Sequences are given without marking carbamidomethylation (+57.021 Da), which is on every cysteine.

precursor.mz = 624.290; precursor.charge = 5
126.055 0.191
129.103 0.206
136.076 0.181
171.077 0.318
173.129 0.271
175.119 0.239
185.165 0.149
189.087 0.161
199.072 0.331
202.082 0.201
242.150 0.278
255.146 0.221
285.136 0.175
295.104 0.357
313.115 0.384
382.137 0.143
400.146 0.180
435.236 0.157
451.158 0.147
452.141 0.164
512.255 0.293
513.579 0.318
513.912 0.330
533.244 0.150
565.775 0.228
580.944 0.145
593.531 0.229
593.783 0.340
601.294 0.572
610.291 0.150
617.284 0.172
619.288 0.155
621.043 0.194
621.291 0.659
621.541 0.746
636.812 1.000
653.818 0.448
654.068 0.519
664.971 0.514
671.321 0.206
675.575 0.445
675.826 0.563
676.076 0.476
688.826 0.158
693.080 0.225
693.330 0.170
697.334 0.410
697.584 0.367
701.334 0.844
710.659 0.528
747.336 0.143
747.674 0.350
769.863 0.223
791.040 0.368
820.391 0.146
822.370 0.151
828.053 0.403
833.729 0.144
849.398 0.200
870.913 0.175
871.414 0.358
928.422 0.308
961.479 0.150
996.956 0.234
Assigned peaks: 636.812 [y11++] | 701.334 [y12++] | 601.294 [y10++] | 710.659 [y18+++] | 664.971 [y17+++] | 313.115 [b3-H2O] | 791.040 [y20+++] | 871.414 [y22+++] | 199.072 [b2-H2O] | 513.912 [y13+++ iso1] | 513.579 [y13+++] | 928.422 [y16++] | 242.150 [int. LQ] | 175.119 [y1] | 996.956 [y17++] | 565.775 [y9++] | 769.863 [y13++] | 202.082 [int. SN] | 849.398 [y7-NH3] | 136.076 [immonium Y] | 400.146 [b4-H2O] | 870.913 [y15++] | 189.087 [a2] | 435.236 [y3] | 619.288 [y16+++] | 820.391 [y14++] | 580.944 [y15+++] | 833.729 [y21+++]
Peptide call: ESNSSLQLQHHDTTHEAATYGSMRPYR via the M+1 peak
Confidence: 90%
Elemental formula: C130H198N42O46S; Explained intensity: 46%; From protein: BTB/POZ domain-containing protein KCTD3 (KCTD3, Q9Y597); Precursor neutral mass: 3116.414 Da (M+1 peak)

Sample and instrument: This one is from Homo sapiens. Experimental condition: run type: fraction series; strain: HEK293; material: cells; dose: 250 µg peptide; fraction: 06. Protease used: trypsin. The experiment used HCD for fragmentation.